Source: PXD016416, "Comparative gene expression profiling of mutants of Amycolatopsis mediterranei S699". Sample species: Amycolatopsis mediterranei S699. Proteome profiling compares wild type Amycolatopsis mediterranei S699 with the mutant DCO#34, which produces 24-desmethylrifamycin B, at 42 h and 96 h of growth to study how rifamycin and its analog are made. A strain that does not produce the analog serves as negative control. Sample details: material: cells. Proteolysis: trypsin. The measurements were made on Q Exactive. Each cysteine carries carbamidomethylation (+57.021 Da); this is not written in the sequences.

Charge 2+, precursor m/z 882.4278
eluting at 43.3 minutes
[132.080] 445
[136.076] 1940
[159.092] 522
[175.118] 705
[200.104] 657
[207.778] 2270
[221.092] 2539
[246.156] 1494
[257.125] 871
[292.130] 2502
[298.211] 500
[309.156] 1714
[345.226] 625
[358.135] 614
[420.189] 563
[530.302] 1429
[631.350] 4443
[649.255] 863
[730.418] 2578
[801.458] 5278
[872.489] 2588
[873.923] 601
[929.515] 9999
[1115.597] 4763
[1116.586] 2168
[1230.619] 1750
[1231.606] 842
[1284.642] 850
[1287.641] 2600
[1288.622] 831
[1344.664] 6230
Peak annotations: 175.118 = y1, 246.156 = y2, 345.226 = y3, 530.302 = y5, 631.350 = y6, 730.418 = y7, 801.458 = y8, 872.489 = y9, 929.515 = y10, 1115.597 = y11, 1230.619 = y12, 1287.641 = y13, 1344.664 = y14, 221.092 = b2, 292.130 = b3, 420.189 = b4, 649.255 = b7, 873.923 = p-17(2+), 200.104 = internal AQ, 257.125 = internal GAQ, 358.135 = internal QGGD, 136.076 = immonium Y, 159.092 = immonium W
Possible sequences: {"YGAQGGDWGAAVTNAVAR": "very high"}
Modifications: none
Monoisotopic mass: 1762.8387 Da
Precursor error: +1.3 ppm
Source protein: Microsomal epoxide hydrolase (RAM_40085, A0A9R0UD15)
Measured neutral mass: 1762.841 Da
Stretches of unproven order: Y1-G2, N14-A15